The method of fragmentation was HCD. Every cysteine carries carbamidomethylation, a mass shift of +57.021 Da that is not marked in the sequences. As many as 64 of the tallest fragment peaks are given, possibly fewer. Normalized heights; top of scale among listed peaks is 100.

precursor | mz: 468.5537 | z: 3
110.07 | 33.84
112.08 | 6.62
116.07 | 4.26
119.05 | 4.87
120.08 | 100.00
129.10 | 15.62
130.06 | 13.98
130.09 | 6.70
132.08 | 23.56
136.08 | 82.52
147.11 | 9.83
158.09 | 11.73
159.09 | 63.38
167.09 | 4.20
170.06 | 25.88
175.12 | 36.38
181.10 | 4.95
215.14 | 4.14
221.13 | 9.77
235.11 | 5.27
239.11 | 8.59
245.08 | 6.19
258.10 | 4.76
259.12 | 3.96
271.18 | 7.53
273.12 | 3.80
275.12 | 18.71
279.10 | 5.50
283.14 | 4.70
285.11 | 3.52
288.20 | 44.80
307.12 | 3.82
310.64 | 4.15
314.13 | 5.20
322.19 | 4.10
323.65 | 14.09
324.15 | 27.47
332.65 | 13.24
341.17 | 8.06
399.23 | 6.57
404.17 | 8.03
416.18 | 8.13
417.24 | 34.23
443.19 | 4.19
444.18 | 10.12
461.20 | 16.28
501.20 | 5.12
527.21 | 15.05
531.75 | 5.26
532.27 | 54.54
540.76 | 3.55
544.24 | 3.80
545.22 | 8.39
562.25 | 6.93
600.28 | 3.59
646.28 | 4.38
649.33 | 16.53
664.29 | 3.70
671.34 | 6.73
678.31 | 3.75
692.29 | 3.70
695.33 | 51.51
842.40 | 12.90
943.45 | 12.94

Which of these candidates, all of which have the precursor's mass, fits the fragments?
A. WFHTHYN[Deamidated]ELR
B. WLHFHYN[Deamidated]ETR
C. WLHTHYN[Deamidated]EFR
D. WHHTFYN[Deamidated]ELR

Candidate D: WHHTFYN[Deamidated]ELR. The b and y ions that match come to 5 for A, 1 for B, 2 for C and 11 for D.

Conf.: 99%
Interpreted peaks: 175.12 is y1 +R | 288.20 is y2 +L | 417.24 is y3 +E | 532.27 is y4 +N[Deamidated] | 695.33 is y5 +Y | 842.40 is y6 +F | 943.45 is y7 +T | 540.76 is y8^2 +H | 324.15 is b2 +WH | 461.20 is b3 +H | 562.25 is b4 +T | 158.09 is y1-17 | 271.18 is y2-17 | 399.23 is y3-18 | 678.31 is y5-17 | 531.75 is y8-18^2 | 600.28 is y9-18^2 | 443.19 is b3-18 | 544.24 is b4-18 | 239.11 is internal-HT | 245.08 is internal-N[Deamidated]E | 275.12 is internal-HH | 279.10 is internal-YN[Deamidated] | 527.21 is internal-TFYN[Deamidated] | 110.07 is imm H | 120.08 is imm F | 136.08 is imm Y | 159.09 is imm W